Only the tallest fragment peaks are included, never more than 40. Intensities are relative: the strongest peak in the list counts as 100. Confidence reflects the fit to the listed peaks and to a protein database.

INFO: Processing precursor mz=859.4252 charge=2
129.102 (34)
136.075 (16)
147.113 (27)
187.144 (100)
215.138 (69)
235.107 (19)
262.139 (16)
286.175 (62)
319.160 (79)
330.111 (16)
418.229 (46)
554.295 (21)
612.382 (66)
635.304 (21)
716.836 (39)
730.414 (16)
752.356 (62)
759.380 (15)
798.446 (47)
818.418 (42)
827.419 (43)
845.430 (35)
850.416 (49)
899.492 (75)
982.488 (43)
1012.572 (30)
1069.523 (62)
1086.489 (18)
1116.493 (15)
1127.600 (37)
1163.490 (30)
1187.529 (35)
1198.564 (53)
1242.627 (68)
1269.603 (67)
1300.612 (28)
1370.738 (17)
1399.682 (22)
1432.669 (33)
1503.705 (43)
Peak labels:
129.102 → y1-H2O
136.075 → Imm-Y
147.113 → y1
187.144 → a2
215.138 → b2
235.107 → internal-AY
262.139 → y2
286.175 → b3
319.160 → y3
418.229 → y4
635.304 → y12 2+
716.836 → y13 2+
730.414 → y7
752.356 → y14 2+
827.419 → y8-H2O
845.430 → y8
850.416 → parent-H2O 2+
982.488 → y9
1069.523 → y10
1116.493 → b10
1187.529 → b11
1198.564 → y11
1269.603 → y12
1300.612 → b12
1399.682 → b13
1432.669 → y13
1503.705 → y14
Interpretation: TIAYAESHDQALVGDK
Assignment confidence: firm, 99%
Modifications: none
Precursor mass error: +2.3 ppm
Explained intensity: 70%
Backbone bonds with an ion: 14 of 15
From protein: 1,4-alpha-glucan-branching enzyme (SMACR_04163, A0A8S8ZS78)
Taxon: Sordaria macrospora
Measured neutral mass: 1716.836 Da
Likely interfering peptide: EAM(+15.99)KDDITGEPLVQR/2 at m/z 859.43, with y5 612.382, y7 798.446, y8 899.492, y9 1012.572, y10 1127.600, y11 1242.627

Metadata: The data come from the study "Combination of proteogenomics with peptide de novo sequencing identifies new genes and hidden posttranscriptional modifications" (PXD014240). Sample source (organism): Sordaria macrospora. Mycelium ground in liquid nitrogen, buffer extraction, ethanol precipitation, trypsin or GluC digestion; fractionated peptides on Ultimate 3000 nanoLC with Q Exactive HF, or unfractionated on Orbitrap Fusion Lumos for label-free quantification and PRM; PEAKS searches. Conditions of this sample: strain: R19027 (wild type); genotype: wild type; genome: PRJNA391581; material: mycelium; time: 7 days; medium: BMM liquid medium; method: trypsin digestion, pH 8. The protease used was trypsin.